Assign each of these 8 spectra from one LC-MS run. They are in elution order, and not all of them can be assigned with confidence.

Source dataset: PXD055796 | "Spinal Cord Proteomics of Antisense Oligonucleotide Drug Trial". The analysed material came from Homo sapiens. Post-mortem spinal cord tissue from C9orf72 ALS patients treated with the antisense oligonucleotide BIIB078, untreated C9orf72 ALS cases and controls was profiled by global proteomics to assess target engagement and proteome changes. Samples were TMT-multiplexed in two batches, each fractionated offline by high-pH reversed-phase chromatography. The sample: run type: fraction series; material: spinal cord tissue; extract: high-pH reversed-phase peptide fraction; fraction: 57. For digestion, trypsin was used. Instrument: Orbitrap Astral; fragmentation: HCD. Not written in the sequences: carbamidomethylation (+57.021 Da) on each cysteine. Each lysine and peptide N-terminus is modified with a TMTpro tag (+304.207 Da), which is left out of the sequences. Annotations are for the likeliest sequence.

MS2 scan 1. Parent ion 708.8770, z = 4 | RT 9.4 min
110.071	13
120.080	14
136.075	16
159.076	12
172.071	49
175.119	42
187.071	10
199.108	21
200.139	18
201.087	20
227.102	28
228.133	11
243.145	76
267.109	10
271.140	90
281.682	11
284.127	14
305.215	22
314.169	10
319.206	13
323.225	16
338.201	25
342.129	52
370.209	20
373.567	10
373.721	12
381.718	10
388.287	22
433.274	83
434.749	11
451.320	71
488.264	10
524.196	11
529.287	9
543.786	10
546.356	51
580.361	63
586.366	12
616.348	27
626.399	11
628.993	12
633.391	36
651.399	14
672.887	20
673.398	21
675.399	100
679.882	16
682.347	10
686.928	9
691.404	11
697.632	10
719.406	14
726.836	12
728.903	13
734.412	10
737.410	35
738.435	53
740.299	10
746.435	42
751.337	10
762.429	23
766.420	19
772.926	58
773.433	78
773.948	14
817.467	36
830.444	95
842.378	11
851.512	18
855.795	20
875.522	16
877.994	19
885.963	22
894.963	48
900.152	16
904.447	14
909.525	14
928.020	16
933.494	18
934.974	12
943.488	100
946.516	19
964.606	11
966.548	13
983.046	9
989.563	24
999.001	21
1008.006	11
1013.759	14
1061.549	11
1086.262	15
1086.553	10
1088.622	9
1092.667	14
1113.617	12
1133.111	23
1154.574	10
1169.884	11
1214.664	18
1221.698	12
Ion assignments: y1 = 175.119, y5 = 626.399, y11 2+ = 616.348, y12 2+ = 672.887, y13 2+ = 737.410, y14 2+ = 772.926, y15 2+ = 830.444, y16 2+ = 894.963, y17 2+ = 943.488, y18 2+ = 1008.006, b1 = 433.274, b2 = 546.356, b3 = 675.399, b4 = 746.435, b5 = 817.467, b6 = 946.516, y8-NH3 = 909.525, y9-NH3 = 966.548, y10-NH3 = 1113.617, y11-NH3 = 1214.664, y13-NH3 2+ = 728.903, y16-H2O 2+ = 885.963, y17-NH3 2+ = 934.974, y18-H2O 2+ = 999.001, LEA internal = 314.169, PED internal = 342.129, F immonium = 120.080, whole tag = 305.215, y14 2+ isotope = 773.433
Best candidate: QLEAAEPEDAELTFGSGRPQLLR as its M+1 isotope
ID confidence: 99%
Not ruled out: none close
Intensity explained: 44% | Protein: KN motif and ankyrin repeat domain-containing protein 4 (KANK4, Q5T7N3) | Residues: 139-161 | Order not fixed by the main ion series: T13-R18, P19-L22

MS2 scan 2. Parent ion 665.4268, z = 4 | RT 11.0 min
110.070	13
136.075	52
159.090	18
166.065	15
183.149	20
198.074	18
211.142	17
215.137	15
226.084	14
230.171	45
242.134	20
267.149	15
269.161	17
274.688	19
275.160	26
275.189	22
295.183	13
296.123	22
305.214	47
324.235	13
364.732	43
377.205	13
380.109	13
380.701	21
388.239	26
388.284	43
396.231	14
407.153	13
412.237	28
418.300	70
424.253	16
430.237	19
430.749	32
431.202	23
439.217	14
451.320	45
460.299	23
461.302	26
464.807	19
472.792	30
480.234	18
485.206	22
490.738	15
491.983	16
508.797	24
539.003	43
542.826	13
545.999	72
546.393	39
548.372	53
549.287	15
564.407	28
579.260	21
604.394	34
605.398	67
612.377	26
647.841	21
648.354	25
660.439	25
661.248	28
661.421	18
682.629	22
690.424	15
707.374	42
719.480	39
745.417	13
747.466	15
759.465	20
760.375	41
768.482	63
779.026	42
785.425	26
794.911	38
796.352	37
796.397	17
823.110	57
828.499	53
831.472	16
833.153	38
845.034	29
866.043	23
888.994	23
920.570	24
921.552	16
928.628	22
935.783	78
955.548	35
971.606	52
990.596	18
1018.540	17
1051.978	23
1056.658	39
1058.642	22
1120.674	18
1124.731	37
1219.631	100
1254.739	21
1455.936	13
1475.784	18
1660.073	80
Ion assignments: no ion series assigned
Best candidate: unknown

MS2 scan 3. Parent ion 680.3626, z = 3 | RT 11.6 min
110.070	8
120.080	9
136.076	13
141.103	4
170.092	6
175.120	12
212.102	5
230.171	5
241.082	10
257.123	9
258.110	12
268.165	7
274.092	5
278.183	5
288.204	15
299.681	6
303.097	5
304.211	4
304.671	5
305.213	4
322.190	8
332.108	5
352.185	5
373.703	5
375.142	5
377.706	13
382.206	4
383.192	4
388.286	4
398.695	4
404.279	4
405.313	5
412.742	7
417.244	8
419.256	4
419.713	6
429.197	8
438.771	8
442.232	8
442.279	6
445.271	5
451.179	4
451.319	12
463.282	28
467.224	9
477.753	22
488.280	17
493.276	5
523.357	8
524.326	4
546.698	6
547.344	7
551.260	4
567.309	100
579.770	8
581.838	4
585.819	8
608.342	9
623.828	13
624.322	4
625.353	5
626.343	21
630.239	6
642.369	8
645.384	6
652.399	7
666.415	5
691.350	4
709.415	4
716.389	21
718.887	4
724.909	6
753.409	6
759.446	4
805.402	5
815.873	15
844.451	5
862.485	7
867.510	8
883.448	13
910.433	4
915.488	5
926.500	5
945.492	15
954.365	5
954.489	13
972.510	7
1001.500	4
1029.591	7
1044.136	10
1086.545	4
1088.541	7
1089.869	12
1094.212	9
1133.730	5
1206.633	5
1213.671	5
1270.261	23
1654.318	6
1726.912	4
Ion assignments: y1 = 175.120, y2 = 288.204, y3 = 417.244, y4 = 488.280, y6 = 716.389, y7 = 844.451, y8 = 972.510, b2 = 463.282, b3 = 626.343, b5 = 883.448, b6 = 954.489, y8-H2O 2+ = 477.753, b2-H2O = 445.271, b3-H2O = 608.342, LDAE internal = 429.197, QEAI internal = 442.232, Y immonium = 136.076, whole tag = 305.213
Best candidate: ASYQEAIQQLDAELR
ID confidence: 99%
Not ruled out: none close
Intensity explained: 27% | Protein: Neurofilament heavy polypeptide (NEFH, P12036) | Residues: 358-372 | Order not fixed by the main ion series: A1-S2, Q4-E5, L10-D11

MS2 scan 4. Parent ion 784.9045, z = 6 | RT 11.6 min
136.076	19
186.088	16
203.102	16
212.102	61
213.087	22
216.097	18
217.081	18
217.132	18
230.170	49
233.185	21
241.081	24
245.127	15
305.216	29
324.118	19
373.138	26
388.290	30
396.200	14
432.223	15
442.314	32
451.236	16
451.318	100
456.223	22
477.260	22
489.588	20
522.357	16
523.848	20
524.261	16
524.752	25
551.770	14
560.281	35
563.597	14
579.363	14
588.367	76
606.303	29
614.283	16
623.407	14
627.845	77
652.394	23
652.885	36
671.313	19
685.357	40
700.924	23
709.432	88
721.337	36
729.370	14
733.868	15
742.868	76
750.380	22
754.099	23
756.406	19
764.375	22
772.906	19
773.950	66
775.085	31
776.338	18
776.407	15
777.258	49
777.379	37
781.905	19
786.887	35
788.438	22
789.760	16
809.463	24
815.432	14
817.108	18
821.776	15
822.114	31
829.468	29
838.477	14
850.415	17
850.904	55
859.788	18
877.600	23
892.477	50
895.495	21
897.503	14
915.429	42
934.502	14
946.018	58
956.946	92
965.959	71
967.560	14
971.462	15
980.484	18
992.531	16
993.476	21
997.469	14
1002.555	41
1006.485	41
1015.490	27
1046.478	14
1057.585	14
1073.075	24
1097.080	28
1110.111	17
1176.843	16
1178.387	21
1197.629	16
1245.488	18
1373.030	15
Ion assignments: y1 = 451.318, y2 2+ = 442.314, y3 2+ = 523.848, y4 2+ = 588.367, y5 2+ = 652.885, y6 2+ = 709.432, y7 2+ = 773.950, y9 2+ = 895.495, y10 2+ = 946.018, y11 2+ = 1002.555, y13 2+ = 1110.111, y15 3+ = 821.776, y16 3+ = 859.788, b2 = 477.260, b3 = 606.303, b4 = 721.337, b6 2+ = 627.845, b7 2+ = 685.357, b8 2+ = 742.868, b10 2+ = 850.904, b11 2+ = 915.429, b12 2+ = 965.959, b13 2+ = 1015.490, y4-H2O 2+ = 579.363, y6-NH3 2+ = 700.924, y8-NH3 2+ = 829.468, y12-H2O 2+ = 1057.585, b8-H2O 2+ = 733.868, b9-H2O 2+ = 777.379, b12-H2O 2+ = 956.946, b13-H2O 2+ = 1006.485, prec-NH3 6+ = 781.905, PN internal = 212.102, SQ internal = 216.097, DT internal = 217.081, PF-CO internal = 217.132, PF internal = 245.127, DQE internal = 373.138, PNPF internal = 456.223, PNPFSQ internal = 671.313, Y immonium = 136.076, whole tag = 305.216, y15 3+ isotope = 822.114
Best candidate: GDEDTKDDSEETVPNPFSQLTDQELEEYKK as its M+1 isotope
ID confidence: 98%
Not ruled out: none close
Intensity explained: 58% | Protein: Beta-adducin (ADD2, P35612) | Residues: 541-570 | Order not fixed by the main ion series: G1-D2, T5-K6, S9-E10, P16-F17, S18-Q19, D22-Q23

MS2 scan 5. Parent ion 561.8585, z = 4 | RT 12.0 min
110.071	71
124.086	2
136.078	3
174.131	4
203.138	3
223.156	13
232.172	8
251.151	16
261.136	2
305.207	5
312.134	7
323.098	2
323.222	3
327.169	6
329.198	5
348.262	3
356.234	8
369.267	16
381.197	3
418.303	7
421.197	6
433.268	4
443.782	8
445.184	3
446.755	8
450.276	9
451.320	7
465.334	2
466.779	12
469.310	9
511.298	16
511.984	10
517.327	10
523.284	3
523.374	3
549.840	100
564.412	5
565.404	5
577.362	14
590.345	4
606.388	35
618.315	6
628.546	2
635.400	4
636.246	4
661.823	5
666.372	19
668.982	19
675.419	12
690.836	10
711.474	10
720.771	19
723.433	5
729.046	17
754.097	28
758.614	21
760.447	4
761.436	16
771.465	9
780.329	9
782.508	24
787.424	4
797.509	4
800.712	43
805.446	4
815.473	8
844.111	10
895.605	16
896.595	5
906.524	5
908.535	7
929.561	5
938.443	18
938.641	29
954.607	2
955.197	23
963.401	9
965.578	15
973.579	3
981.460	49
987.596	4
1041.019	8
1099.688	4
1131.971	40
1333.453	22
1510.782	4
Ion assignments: y1 = 451.320, y2 = 564.412, y3 = 711.474, y3 2+ = 356.234, y4 = 782.508, y5 = 895.605, b1 2+ = 369.267, b4 2+ = 549.840, b5 2+ = 606.388, b6 3+ = 450.276, H immonium = 110.071
Best candidate: KVFDIHLAFLK as its M+1 isotope
ID confidence: 99%
Not ruled out: none close
Intensity explained: 29% | Protein: Dedicator of cytokinesis protein 11 (DOCK11, Q5JSL3) | Residues: 1435-1445 | Order not fixed by the main ion series: V2-D4

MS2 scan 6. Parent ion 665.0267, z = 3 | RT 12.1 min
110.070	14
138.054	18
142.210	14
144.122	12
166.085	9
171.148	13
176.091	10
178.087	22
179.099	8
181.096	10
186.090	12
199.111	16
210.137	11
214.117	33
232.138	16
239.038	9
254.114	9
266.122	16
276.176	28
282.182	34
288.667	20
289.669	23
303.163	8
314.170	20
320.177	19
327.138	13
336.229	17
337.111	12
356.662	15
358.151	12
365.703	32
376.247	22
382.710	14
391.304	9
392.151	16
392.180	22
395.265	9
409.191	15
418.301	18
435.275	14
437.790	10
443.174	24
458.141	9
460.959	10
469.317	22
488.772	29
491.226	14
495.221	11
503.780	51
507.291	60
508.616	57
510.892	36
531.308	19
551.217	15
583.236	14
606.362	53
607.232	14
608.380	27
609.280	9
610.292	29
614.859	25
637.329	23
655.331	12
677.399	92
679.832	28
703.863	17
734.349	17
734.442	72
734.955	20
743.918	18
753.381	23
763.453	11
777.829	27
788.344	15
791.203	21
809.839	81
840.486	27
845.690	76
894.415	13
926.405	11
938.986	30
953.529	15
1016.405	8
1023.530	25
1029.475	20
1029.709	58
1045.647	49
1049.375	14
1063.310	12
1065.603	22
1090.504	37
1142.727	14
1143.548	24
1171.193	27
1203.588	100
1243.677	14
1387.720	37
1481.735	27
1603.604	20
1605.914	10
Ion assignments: y2 = 232.138, y5 = 610.292, y7 = 894.415, y9 = 1090.504, y10 = 1203.588, y12 = 1387.720, b1 = 376.247, b2 = 507.291, b3 = 606.362, b4 = 677.399, H immonium = 110.070
Best candidate: AMVALID(-18.01)VFHQYSGR
ID confidence: 85%
Not ruled out: none close
Intensity explained: 20% | Protein: Protein S100-B (S100B, P04271) | Residues: 7-21 | Order not fixed by the main ion series: D7-V8, F9-H10, Q11-S13, G14-R15

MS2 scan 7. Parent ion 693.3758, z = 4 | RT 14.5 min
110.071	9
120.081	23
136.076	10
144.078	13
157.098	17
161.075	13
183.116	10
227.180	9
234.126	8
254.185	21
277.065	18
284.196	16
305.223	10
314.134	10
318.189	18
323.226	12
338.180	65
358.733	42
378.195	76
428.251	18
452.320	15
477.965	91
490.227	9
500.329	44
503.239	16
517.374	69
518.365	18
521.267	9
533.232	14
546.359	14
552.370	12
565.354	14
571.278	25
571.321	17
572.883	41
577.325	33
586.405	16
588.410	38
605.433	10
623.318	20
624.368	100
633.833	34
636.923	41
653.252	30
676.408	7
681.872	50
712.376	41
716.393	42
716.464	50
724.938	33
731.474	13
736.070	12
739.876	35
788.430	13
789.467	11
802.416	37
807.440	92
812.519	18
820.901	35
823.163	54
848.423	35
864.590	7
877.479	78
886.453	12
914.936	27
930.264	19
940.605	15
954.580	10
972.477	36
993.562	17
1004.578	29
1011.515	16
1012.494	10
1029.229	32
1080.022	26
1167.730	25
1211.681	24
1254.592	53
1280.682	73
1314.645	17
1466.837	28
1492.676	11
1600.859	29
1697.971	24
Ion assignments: y2 = 338.180, y8 = 1011.515, y10 2+ = 633.833, y13 2+ = 820.901, y15 2+ = 914.936, b2 = 517.374, b3 = 588.410, b4 = 716.464, y4-NH3 = 533.232, b5-NH3 = 812.519, H immonium = 110.071, Y immonium = 136.076
Best candidate: VLAQLLGMVCDVRPQVHPN(+0.98)YR
ID confidence: 75%
Not ruled out: none close

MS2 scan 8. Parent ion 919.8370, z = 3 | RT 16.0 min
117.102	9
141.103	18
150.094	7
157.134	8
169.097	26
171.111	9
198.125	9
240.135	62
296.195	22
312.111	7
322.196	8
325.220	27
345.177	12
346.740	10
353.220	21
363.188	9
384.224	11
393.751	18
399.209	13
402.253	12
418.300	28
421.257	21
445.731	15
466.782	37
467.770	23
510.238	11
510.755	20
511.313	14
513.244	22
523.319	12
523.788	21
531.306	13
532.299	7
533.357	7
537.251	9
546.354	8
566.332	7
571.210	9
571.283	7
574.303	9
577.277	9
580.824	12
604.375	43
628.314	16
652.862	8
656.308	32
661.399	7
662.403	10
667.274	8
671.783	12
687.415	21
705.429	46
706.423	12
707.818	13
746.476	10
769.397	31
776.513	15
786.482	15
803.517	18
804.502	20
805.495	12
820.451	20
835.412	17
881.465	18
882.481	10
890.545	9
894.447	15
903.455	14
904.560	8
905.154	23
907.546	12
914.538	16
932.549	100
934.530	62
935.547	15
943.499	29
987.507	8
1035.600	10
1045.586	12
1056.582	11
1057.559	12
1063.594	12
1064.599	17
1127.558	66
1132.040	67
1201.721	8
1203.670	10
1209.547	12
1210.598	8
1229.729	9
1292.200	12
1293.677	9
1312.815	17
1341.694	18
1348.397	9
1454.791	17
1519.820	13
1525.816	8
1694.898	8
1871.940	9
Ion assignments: y3 = 399.209, y5 = 656.308, y6 = 769.397, y7 = 882.481, y9 = 1127.558, y11 = 1341.694, y12 = 1454.791, y13 = 1525.816, b1 = 418.300, b2 = 604.375, b3 = 705.429, b4 = 804.502, b5 = 932.549, b6 = 1063.594, y4-NH3 = 510.238, y10-H2O = 1210.598, b3-H2O = 687.415, b4-H2O = 786.482, b5-H2O = 914.538, b6-H2O = 1045.586, a5 = 904.560, a6 = 1035.600, PAA internal = 240.135, PAAI internal = 353.220, b6 isotope = 1064.599
Best candidate: LWTVQMPAAILTMNLLEQHSR as its M+1 isotope
ID confidence: 99%
Not ruled out: none close
Intensity explained: 37% | Protein: BBSome complex member BBS1 (BBS1, Q8NFJ9) | Residues: 321-341 | Order not fixed by the main ion series: P7-A8, L11-T12, M13-N14, E17-Q18, H19-R21